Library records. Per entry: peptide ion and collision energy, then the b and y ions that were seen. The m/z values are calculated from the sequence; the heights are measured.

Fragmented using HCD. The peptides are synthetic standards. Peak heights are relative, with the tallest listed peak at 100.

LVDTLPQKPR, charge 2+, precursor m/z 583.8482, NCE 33
[175.119 4] y1
[213.160 18] b2
[272.172 7] y2
[313.193 10] y5²⁺
[328.187 9] b3
[369.735 3] y6²⁺
[400.267 3] y3
[420.259 4] y7²⁺
[429.234 14] b4
[477.772 15] y8²⁺
[527.306 10] y9²⁺
[528.325 2] y4
[542.318 3] b5
[625.378 100] y5
[738.462 11] y6
[839.510 13] y7
[954.537 49] y8
[1053.605 4] y9

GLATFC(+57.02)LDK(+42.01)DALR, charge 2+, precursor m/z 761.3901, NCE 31
[171.113 31] b2
[175.119 16] y1
[242.150 18] b3
[288.203 7] y2
[343.198 11] b4
[359.240 17] y3
[474.267 11] y4
[490.266 4] b5
[516.761 13] y8²⁺
[590.295 7] y9²⁺
[640.819 1] y10²⁺
[644.373 25] y5
[759.400 50] y6
[872.484 55] y7
[1032.514 100] y8
[1179.583 67] y9
[1280.630 27] y10
[1351.667 13] y11

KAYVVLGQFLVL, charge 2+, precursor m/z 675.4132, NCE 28
[132.102 8] y1
[200.139 1] b2
[231.170 59] y2
[344.254 2] y3
[363.203 3] b3
[430.255 9] b8²⁺
[462.271 17] b4
[491.323 2] y4
[503.790 55] b9²⁺
[560.332 40] b10²⁺
[561.340 21] b5
[609.866 7] b11²⁺
[674.424 19] b6
[676.403 2] y6
[731.445 3] b7
[789.487 3] y7
[859.504 39] b8
[888.555 2] y8
[1006.572 88] b9
[1119.656 100] b10
[1218.724 8] b11